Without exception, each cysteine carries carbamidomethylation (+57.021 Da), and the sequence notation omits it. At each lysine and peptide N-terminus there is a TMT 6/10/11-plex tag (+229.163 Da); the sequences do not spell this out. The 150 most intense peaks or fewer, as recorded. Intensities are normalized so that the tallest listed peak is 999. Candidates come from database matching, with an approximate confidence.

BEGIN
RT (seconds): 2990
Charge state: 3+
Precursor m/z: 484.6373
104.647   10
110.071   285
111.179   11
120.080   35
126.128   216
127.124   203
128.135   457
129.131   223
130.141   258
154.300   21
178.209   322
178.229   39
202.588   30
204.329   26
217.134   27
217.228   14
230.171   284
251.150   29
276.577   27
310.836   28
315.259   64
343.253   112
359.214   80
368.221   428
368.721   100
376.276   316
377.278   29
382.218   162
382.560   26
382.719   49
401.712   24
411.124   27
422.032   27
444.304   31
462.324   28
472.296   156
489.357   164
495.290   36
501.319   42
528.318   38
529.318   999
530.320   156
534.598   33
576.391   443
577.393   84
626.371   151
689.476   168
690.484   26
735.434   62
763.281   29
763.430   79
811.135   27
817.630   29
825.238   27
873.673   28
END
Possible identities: {"LEGPHLSLK": "secure, 99%"}
Molecular formula: C61[13C]8H116N14[15N]2O17
Precursor error: -0.9 ppm
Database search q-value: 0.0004
Protein match: AHNAK nucleoprotein (Ahnak, E9Q616)
Measured neutral mass: 1450.890 Da
Stretches of unproven order: none
Fragment matches: 376.276: y1, 489.357: y2, 576.391: y3, 689.476: y4, 343.253: b1, 472.296: b2, 529.318: b3, 626.371: b4, 763.430: b5, 382.218: b5^2+, 315.259: a1, 444.304: a2, 501.319: a3, 735.434: a5, 251.150: HL internal, 110.071: immonium H, 230.171: whole tag, 126.128: reporter ion, 127.124: reporter ion, 128.135: reporter ion, 129.131: reporter ion, 130.141: reporter ion, 377.278: y1 M+1, 382.719: b5^2+ M+1, 530.320: b3 M+1, 577.393: y3 M+1, 690.484: y4 M+1

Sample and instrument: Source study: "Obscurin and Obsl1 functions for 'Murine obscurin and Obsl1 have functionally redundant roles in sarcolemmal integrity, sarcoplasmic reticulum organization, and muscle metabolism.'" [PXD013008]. organism=Mus musculus. Sample conditions: run type: fraction series; material: tibialis anterior muscle. The proteins had been digested by trypsin. For these measurements the instrument was LTQ Orbitrap Elite and fragmentation was done by HCD.